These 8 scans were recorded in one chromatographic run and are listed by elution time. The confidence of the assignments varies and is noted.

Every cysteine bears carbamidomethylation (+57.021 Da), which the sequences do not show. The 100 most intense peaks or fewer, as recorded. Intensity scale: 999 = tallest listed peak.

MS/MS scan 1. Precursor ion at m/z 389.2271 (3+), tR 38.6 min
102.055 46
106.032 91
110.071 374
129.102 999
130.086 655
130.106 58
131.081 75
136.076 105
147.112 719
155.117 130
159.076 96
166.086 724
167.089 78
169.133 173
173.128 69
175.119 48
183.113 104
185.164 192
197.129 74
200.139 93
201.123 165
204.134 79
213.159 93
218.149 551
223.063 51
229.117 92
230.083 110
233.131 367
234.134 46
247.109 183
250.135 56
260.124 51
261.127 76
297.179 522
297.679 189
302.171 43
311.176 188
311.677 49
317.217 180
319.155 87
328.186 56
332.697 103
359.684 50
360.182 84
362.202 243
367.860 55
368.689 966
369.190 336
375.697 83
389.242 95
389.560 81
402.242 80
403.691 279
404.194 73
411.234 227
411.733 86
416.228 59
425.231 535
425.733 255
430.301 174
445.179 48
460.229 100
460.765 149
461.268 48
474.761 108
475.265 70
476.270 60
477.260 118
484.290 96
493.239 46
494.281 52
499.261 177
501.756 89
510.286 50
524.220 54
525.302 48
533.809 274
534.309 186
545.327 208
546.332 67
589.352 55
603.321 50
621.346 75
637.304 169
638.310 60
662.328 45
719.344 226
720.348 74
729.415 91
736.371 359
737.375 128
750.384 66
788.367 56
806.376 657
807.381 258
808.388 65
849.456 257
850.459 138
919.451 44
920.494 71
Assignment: VLRDHDLVAK [0.99]
Ions assigned: 129.10 y_1-H2O, 368.69 b_6++, 147.11 y_1, 130.09 y_1-NH3, 218.15 y_2, 425.23 b_7++, 110.07 immonium H, 736.37 b_6, 369.19 b_6++ iso1, 849.46 b_7, 425.73 b_7++ iso1, 719.34 b_6-NH3, 545.33 y_5, 185.16 a_2, 311.18 b_5++, 317.22 y_3, 430.30 y_4, 201.12 y_2-NH3, 850.46 b_7 iso1, 737.38 b_6 iso1, 477.26 y_8++, 474.76 b_8++, 484.29 b_4, 200.14 y_2-H2O, 213.16 b_2, 229.12 DL internal, 621.35 b_5, 720.35 b_6-NH3 iso1, 475.27 b_8++ iso1, 546.33 y_5 iso1, 416.23 b_7-H2O++, 130.11 y_1-H2O iso1, 328.19 DLV internal, 524.22 RDHD internal, 510.29 b_9++, 359.68 b_6-H2O++, 311.68 b_5++ iso1, 302.17 b_5-H2O++
Further peaks fit a co-eluting peptide: VM[Oxidation]ISGYHGTGK [z=3] - 204.13 y_2, 247.11 b_2, 362.20 y_4, 499.26 y_5, 662.33 y_6, 806.38 y_8

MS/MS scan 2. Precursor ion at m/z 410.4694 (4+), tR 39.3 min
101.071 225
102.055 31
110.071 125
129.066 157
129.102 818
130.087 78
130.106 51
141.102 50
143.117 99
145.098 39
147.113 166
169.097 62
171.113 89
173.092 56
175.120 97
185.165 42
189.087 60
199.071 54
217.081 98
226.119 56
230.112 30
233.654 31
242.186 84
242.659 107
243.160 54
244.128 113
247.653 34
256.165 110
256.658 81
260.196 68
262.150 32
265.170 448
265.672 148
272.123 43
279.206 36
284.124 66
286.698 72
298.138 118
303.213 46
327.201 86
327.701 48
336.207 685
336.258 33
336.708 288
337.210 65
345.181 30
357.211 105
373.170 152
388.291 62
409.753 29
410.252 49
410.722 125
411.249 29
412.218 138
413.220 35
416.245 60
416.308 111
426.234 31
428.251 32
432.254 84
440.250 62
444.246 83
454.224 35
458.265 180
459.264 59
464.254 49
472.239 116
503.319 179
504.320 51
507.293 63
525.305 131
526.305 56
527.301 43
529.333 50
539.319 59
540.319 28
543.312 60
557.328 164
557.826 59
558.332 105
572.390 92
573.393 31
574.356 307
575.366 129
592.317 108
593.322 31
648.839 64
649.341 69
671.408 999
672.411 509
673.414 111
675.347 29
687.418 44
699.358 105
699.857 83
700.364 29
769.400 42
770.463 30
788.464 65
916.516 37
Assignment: LGATDQHQTDGVIKR [0.90]
Ions assigned: 101.07 immonium Q, 110.07 immonium H, 699.36 y_12++, 143.12 a_2, 175.12 y_1, 572.39 y_5, 171.11 b_2, 699.86 y_12++ iso1, 286.70 y_5++, 649.34 y_11++ iso1, 788.46 y_7, 648.84 y_11++, 303.21 y_2, 687.42 y_6, 527.30 y_9++, 916.52 y_8, 573.39 y_5 iso1, 770.46 y_7-H2O, 700.36 y_12++ iso2
Further peaks fit a co-eluting peptide: IKDTVPADKLK [z=3] - 147.11 y_1, 242.19 b_2, 260.20 y_2, 388.29 y_3, 458.27 b_4, 503.32 y_4, 557.33 b_5, 574.36 y_5, 671.41 y_6

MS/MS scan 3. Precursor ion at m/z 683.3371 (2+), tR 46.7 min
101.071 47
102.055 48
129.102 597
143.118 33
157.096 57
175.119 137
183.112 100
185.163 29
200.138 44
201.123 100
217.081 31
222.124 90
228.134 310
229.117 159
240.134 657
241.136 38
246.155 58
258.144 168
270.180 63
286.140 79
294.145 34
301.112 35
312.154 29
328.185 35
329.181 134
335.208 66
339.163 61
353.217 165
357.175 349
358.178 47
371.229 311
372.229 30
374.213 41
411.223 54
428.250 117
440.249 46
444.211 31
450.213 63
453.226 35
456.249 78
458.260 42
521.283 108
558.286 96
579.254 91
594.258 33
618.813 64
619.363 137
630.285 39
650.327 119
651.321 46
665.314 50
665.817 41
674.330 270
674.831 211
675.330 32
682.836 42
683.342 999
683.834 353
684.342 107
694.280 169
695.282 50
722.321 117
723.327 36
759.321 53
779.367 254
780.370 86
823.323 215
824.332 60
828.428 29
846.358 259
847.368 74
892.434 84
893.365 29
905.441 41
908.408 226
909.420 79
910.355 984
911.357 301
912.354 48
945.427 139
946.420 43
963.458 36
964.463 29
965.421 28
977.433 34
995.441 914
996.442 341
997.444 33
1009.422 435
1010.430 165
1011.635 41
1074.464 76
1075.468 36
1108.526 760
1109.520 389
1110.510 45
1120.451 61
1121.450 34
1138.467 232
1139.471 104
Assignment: EKLSEEEFQAR [0.99]
Ions assigned: 995.44 y_8, 1108.53 y_9, 240.13 b_2-H2O, 1109.52 y_9 iso1, 996.44 y_8 iso1, 371.23 b_3, 674.33 precursor-H2O++, 779.37 y_6, 908.41 y_7, 674.83 precursor-H2O++ iso1, 258.14 b_2, 353.22 b_3-H2O, 175.12 y_1, 650.33 y_5, 521.28 y_4, 780.37 y_6 iso1, 618.81 y_10++, 246.16 y_2, 102.06 a_1, 101.07 immonium Q, 440.25 b_4-H2O, 458.26 b_4, 374.21 y_3, 241.14 b_2-H2O iso1, 977.43 y_8-H2O, 997.44 y_8 iso2, 675.33 precursor-H2O++ iso2, 372.23 b_3 iso1
Further peaks fit a co-eluting peptide: AGVEVSEDEM[Oxidation]QR [z=2] - 228.13 b_3, 357.18 b_4, 450.21 y_3, 579.25 y_4, 694.28 y_5, 823.32 y_6, 910.36 y_7, 1009.42 y_8, 1138.47 y_9

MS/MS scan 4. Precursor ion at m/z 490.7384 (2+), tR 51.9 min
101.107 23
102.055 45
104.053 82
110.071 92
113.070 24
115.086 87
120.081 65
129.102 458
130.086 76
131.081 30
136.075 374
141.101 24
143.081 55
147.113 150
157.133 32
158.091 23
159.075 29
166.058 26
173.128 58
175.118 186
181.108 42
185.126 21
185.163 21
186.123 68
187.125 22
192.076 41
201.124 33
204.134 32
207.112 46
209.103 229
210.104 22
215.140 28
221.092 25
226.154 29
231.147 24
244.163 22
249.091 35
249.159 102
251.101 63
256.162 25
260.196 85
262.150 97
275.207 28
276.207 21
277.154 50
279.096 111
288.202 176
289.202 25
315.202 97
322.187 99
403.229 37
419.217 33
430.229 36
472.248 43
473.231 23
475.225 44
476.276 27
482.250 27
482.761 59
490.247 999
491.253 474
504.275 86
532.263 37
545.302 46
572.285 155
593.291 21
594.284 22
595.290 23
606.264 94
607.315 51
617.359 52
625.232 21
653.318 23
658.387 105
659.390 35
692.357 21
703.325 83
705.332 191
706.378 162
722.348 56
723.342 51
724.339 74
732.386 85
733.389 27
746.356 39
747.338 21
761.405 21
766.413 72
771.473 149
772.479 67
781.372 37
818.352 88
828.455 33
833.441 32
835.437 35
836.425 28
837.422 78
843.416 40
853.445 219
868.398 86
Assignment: M[Oxidation]TDITLDR [0.90]
Ions assigned: 175.12 y_1, 504.28 y_4, 732.39 y_6, 104.05 immonium M, 617.36 y_5, 403.23 y_3, 249.09 b_2, 833.44 y_7, 733.39 y_6 iso1, 221.09 a_2, 158.09 y_1-NH3
Further peaks fit a co-eluting peptide: KFVMSELK [z=2] - 147.11 y_1, 260.20 y_2, 607.32 y_5, 706.38 y_6, 722.35 b_6, 835.44 b_7, 853.45 y_7

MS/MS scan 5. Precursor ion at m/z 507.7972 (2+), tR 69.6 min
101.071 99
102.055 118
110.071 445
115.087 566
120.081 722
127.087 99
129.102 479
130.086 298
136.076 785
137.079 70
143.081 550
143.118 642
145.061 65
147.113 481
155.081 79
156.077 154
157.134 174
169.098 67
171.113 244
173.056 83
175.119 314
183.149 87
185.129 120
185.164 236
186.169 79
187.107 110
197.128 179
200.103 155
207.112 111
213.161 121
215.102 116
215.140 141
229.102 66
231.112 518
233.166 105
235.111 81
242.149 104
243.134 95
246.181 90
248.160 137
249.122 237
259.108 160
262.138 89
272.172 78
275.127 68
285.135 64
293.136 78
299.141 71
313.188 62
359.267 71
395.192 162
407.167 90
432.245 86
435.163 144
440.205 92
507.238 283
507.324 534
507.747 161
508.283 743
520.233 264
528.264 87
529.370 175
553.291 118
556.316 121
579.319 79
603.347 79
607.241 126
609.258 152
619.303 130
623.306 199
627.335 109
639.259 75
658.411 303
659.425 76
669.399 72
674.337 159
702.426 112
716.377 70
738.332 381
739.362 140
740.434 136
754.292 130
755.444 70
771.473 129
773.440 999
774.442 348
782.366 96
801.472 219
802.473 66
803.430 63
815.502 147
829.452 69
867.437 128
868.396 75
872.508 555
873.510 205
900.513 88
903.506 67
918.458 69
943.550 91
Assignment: AAVDEGLLVK [0.50]; else AAVDEGILVK [0.50]
Leucine and isoleucine cannot be told apart here.
Ions assigned under the best match: 773.44 y_7, 115.09 a_2, 872.51 y_8, 143.08 b_2, 147.11 y_1, 129.10 y_1-H2O, 774.44 y_7 iso1, 658.41 y_6, 130.09 y_1-NH3, 873.51 y_8 iso1, 529.37 y_5, 102.06 immonium E, 242.15 b_3, 943.55 y_9, 246.18 y_2, 359.27 y_3
Further peaks fit a co-eluting peptide: KAIDAGLAYVTEDR [z=3] - 175.12 y_1, 520.23 y_4, 619.30 y_5, 740.43 b_8, 782.37 y_6

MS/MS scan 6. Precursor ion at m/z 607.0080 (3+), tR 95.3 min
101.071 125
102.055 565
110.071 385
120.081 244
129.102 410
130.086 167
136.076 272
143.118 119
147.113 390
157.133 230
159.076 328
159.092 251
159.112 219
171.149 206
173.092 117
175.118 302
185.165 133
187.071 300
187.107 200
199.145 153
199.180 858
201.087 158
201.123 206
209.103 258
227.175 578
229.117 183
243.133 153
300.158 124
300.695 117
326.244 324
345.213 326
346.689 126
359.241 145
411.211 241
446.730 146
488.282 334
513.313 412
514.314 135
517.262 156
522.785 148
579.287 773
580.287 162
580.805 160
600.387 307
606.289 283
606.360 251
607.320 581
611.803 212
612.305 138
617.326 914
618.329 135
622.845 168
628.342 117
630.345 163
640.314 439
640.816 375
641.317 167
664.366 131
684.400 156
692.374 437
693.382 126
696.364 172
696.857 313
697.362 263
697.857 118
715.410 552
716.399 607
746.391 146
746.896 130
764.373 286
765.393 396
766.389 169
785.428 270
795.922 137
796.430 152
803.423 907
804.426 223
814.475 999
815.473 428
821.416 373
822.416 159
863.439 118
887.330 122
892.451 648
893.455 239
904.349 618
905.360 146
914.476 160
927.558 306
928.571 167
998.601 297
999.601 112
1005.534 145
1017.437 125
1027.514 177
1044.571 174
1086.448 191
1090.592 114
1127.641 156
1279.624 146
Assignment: HAEAGLLEAIVDSRPLK [0.99]
Ions assigned: 814.48 y_7, 579.29 b_6, 892.45 b_9, 102.06 immonium E, 715.41 y_6, 692.37 b_7, 815.47 y_7 iso1, 129.10 y_1-H2O, 147.11 y_1, 110.07 immonium H, 821.42 b_8, 600.39 y_5, 927.56 y_8, 998.60 y_9, 209.10 b_2, 411.21 b_8++, 893.46 b_9 iso1, 130.09 y_1-NH3, 580.29 b_6 iso1, 822.42 b_8 iso1, 1127.64 y_10, 446.73 b_9++, 1005.53 b_10, 693.38 b_7 iso1, 346.69 b_7++, 300.70 y_5++, 999.60 y_9 iso1
Further peaks fit a co-eluting peptide: LIVVIGPCSIHDPVAAR [z=3] - 175.12 y_1, 227.18 b_2, 326.24 b_3, 513.31 y_5, 628.34 y_6, 1279.62 y_12

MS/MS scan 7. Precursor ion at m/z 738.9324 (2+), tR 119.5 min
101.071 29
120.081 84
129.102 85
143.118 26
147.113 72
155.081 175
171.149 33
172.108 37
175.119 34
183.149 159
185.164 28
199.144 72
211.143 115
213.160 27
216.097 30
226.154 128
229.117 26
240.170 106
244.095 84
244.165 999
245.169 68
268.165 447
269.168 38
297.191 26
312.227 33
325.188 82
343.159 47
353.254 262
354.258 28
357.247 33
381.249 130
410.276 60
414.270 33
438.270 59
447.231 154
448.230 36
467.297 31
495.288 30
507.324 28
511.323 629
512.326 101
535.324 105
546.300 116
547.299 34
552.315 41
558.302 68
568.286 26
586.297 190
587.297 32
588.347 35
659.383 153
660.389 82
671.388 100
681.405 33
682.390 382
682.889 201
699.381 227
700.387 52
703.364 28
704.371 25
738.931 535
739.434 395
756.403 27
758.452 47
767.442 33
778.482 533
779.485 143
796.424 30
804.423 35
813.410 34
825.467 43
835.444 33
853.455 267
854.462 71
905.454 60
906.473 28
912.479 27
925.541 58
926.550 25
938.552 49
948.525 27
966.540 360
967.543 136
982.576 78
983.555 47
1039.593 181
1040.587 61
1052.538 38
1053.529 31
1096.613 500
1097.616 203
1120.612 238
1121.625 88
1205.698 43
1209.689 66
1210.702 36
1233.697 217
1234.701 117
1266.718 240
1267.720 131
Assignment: LPGLGGGFPGLPGLPK [0.99]
Ions assigned: 244.17 y_2, 511.32 y_5, 738.93 precursor++, 778.48 y_8, 1096.61 y_12, 268.17 b_3, 739.43 precursor++ iso1, 682.39 y_15++, 966.54 b_11, 853.46 b_10, 353.25 a_4, 1266.72 y_14, 1120.61 b_13, 699.38 b_8, 1233.70 b_14, 1097.62 y_12 iso1, 682.89 y_15++ iso1, 1039.59 y_11, 155.08 PG internal, 183.15 a_2, 779.49 y_8 iso1, 967.54 b_11 iso1, 1267.72 y_14 iso1, 381.25 b_4, 226.15 y_2-H2O, 1234.70 b_14 iso1, 211.14 b_2, 240.17 a_3, 535.32 PGLPGL internal, 512.33 y_5 iso1, 671.39 a_8, 1121.63 b_13 iso1, 129.10 y_1-H2O, 120.08 immonium F, 325.19 PGLG internal, 982.58 y_10, 147.11 y_1, 854.46 b_10 iso1, 245.17 y_2 iso1, 1209.69 y_13, 1040.59 y_11 iso1, 410.28 a_5, 438.27 b_5, 925.54 y_9, 700.39 b_8 iso1, 1205.70 a_14, 552.32 b_7, 269.17 b_3 iso1, 1210.70 y_13 iso1, 357.25 y_3, 414.27 y_4, 835.44 b_10-H2O, 467.30 a_6, 495.29 b_6, 354.26 a_4 iso1, 948.53 b_11-H2O, 926.55 y_9 iso1
Further peaks fit a co-eluting peptide: NEVTQQLVLDADQVLVGTNR [z=3] - 175.12 y_1, 343.16 b_3, 447.23 y_4, 546.30 y_5, 659.38 y_6, 758.45 y_7, 813.41 b_7, 912.48 b_8

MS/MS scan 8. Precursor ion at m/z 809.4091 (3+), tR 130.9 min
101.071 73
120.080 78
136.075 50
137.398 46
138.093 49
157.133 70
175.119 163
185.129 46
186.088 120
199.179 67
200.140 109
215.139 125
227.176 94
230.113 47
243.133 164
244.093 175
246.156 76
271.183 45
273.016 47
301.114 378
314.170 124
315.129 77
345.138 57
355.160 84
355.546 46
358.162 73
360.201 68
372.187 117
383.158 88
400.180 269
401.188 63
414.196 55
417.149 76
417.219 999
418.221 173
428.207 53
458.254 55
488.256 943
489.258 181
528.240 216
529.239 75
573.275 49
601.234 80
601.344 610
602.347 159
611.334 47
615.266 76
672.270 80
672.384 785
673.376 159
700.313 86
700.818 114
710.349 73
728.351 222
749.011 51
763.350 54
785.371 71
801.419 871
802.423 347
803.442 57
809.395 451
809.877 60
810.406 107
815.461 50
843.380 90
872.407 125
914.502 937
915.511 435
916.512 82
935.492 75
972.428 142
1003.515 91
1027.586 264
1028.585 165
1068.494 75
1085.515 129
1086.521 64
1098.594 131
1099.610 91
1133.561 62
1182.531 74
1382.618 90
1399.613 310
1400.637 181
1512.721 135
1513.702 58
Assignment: ANDVQSLDEIDQAILEALAGNAR [0.65]; else ANDVQSIDEIDQAILEALAGNAR [0.35]
Leucine and isoleucine cannot be told apart here.
Ions assigned under the best match: 417.22 y_4, 488.26 y_5, 914.50 y_9, 801.42 y_8, 672.38 y_7, 601.34 y_6, 915.51 y_9 iso1, 301.11 b_3, 802.42 y_8 iso1, 1399.61 b_13, 400.18 b_4, 1027.59 y_10, 728.35 b_7, 528.24 b_5, 489.26 y_5 iso1, 244.09 DQ internal, 418.22 y_4 iso1, 1028.59 y_10 iso1, 243.13 EI internal, 175.12 y_1, 602.35 y_6 iso1, 972.43 b_9, 1512.72 b_14, 1085.52 b_10, 215.14 EI-CO internal, 314.17 LEA internal, 186.09 b_2, 372.19 a_4, 227.18 IL internal, 843.38 b_8, 1382.62 b_13-NH3, 383.16 b_4-NH3, 916.51 y_9 iso2, 315.13 DQA internal, 615.27 b_6, 246.16 y_2, 529.24 b_5 iso1, 1068.49 b_10-NH3, 1182.53 b_11-H2O, 358.16 LDE internal, 101.07 immonium Q, 710.35 b_7-H2O, 157.13 AI-CO internal, 360.20 y_3, 199.18 IL-CO internal, 1086.52 b_10 iso1, 185.13 AI internal

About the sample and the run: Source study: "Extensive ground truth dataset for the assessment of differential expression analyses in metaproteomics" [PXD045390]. Digestion protease: trypsin. Acquired on Orbitrap Exploris 480 with HCD.